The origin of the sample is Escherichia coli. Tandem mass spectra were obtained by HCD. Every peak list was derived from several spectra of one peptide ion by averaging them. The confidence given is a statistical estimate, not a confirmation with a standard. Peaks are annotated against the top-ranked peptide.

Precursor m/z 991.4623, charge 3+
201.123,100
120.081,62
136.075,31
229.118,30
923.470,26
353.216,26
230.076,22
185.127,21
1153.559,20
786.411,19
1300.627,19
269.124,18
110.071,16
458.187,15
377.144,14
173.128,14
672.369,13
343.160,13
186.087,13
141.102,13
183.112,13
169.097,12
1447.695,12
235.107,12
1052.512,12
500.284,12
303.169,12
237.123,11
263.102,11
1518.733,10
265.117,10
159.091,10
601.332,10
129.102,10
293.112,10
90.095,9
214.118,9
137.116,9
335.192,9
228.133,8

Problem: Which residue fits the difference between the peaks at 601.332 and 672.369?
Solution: Between the peaks lies a gap of 71.037, matching alanine (A), for which the residue mass is 71.037.

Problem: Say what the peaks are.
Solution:
y1	185.127
y3	353.216
y4	500.284
y5	601.332
y6	672.369
y7	786.411
y8	923.470
y9	1052.512
y10	1153.559
y11	1300.627
y12	1447.695
y13	1518.733
b2	229.118
b3	343.160
b4	458.187
a2	201.123
internal-PA-CO	141.102
internal-PA	169.097
internal-NA	186.087
internal-VN	214.118
internal-LN	228.133
internal-ND	230.076
internal-DF-CO	235.107
internal-TY-CO	237.123
internal-DF	263.102
internal-TY	265.117
internal-YE	293.112
internal-NDF	377.144
imm. H	110.071
imm. F	120.081
imm. Y	136.075

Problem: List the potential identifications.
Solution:
1. DLNDFATVNATYEAFFTEHNATFPAR[+10.0083]	confident, 99%

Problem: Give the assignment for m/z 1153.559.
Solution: That's y10 at m/z 1153.559, in other words the last 10 residues (TEHNATFPAR), charge 1+.